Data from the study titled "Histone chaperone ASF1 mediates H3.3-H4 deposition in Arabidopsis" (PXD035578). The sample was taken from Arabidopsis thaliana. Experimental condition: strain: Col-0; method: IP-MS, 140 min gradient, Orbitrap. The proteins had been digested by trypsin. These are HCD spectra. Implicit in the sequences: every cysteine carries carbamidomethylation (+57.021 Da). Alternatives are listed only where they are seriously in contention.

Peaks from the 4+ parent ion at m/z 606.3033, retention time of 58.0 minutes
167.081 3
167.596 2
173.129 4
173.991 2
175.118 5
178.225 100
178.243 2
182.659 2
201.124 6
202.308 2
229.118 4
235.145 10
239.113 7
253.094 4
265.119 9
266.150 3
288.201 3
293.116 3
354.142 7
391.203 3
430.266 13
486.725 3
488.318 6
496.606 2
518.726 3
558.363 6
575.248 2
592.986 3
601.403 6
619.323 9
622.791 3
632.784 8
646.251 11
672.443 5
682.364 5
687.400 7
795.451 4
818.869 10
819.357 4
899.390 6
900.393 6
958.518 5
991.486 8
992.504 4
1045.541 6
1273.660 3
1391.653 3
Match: YETHDPGVHLDISGDVEKPSVK
Confidence: almost certain
PTMs: none
Molecular formula: C106H164N28O37
Calculated mass: 2421.1812 Da
Precursor mass error: +1.2 ppm
Bonds covered: 12 of 21
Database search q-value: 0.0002
Taxon: Arabidopsis thaliana
Neutral mass: 2421.184 Da
Residues whose order the peaks leave open: Y1-E2, T3-D5, P6-V8, G14-D15, P19-K22
Interpreted peaks: 430.266 is y4 | 558.363 is y5 | 687.400 is y6 | 958.518 is y9 | 1045.541 is y10 | 1273.660 is y12 | 592.986 is y17+++ | 293.116 is b2 | 646.251 is b5 | 899.390 is b8 | 518.726 is b9++ | 632.784 is b11++ | 818.869 is b15++ | 265.119 is a2 | 354.142 is internal THD | 619.323 is internal PGVHLD | 900.393 is b8 13C